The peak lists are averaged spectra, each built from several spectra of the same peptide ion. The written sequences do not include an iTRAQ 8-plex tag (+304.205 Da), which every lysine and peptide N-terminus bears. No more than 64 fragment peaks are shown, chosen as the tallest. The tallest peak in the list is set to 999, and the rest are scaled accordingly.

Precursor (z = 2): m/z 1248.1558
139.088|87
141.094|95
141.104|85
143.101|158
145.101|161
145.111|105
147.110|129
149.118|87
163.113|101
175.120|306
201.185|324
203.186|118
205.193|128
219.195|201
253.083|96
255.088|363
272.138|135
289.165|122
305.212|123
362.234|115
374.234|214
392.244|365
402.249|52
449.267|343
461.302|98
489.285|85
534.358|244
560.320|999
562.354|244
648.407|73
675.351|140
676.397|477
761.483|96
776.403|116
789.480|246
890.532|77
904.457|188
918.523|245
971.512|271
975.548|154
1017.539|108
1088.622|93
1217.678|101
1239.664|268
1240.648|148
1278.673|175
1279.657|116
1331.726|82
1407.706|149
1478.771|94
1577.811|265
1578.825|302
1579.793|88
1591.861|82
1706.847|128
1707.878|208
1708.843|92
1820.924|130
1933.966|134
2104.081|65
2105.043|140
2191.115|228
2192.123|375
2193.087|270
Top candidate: SGLNLEGLENFIQTDASINR, near certain, 99%
Mods: only the fixed ones
Molecular formula: C100[13C]7H175N30[15N]O37
Intensity explained: 62%
Protein match: Periplasmic pH-dependent serine endoprotease DegQ (degQ, P39099)
Species: Escherichia coli
Matched peaks: 175.120: y1 | 272.138: y2-NH3 | 289.165: y2 | 305.212: whole tag | 392.244: b1 | 402.249: y3 | 449.267: b2 | 489.285: y4 | 534.358: a3 | 560.320: y5 | 562.354: b3 | 648.407: a4 | 675.351: y6 | 676.397: b4 | 761.483: a5 | 776.403: y7 | 789.480: b5 | 890.532: a6 | 904.457: y8 | 918.523: b6 | 975.548: b7 | 1017.539: y9 | 1088.622: b8 | 1217.678: b9 | 1239.664: parent-NH3++ | 1278.673: y11 | 1279.657: y11 isotope | 1331.726: b10 | 1407.706: y12 | 1478.771: b11 | 1577.811: y14 | 1578.825: y14 isotope | 1591.861: b12 | 1706.847: y15 | 1707.878: y15 isotope | 1933.966: y17 | 2104.081: y19

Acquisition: In terms of species, the sample is from Escherichia coli. Peptides were fragmented with HCD.